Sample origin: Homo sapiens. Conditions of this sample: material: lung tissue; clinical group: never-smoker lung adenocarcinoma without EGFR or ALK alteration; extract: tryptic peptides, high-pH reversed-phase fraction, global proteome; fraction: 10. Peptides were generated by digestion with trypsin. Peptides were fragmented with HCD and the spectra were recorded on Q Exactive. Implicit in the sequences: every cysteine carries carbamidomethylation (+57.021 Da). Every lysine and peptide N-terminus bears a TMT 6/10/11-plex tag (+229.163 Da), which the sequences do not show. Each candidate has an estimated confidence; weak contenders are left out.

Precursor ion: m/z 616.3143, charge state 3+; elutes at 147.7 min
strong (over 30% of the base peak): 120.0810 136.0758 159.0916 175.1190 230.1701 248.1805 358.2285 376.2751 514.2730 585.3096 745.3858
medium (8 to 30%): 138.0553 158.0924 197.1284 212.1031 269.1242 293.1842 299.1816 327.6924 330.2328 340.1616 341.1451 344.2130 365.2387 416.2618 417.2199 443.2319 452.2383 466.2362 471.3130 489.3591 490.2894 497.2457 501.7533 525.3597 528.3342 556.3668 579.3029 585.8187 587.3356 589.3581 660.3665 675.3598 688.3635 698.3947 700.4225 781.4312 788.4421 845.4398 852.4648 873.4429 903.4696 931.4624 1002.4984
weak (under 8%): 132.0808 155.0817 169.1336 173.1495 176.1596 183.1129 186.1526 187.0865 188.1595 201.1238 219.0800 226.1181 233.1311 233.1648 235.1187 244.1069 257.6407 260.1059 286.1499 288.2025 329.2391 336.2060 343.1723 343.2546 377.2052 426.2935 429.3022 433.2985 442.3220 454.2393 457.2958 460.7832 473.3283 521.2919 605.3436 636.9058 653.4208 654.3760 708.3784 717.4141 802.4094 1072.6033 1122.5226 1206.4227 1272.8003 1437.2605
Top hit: QLGCGWAM(+15.99)LAPGNAR
Match confidence: high
Next best: none
Explained intensity: 52%
Backbone bonds with an ion: 12 of 14
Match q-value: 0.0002
Taxon: Homo sapiens
Stretches of unproven order: G12-A14
Assigned peaks: y1 +R (175.1190), y4 +GNA (417.2199), y5 +P (514.2730), y5++ (257.6407), y6 +A (585.3096), y7 +L (698.3947), b1 +Q (358.2285), b2 +L (471.3130), b3 +G (528.3342), b4 +C (688.3635), b5 +G (745.3858), b6 +W (931.4624), b7 +A (1002.4984), y1-NH3 (158.0924), y3-NH3 (343.1723), y5-NH3 (497.2457), y8-CH4SO (781.4312), y9-CH4SO (852.4648), a1 (330.2328), a4 (660.3665), a6 (903.4696), internal-APG (226.1181), internal-PGN (269.1242), internal-APGN (340.1616), imm(W) (159.0916), tag ion (230.1701)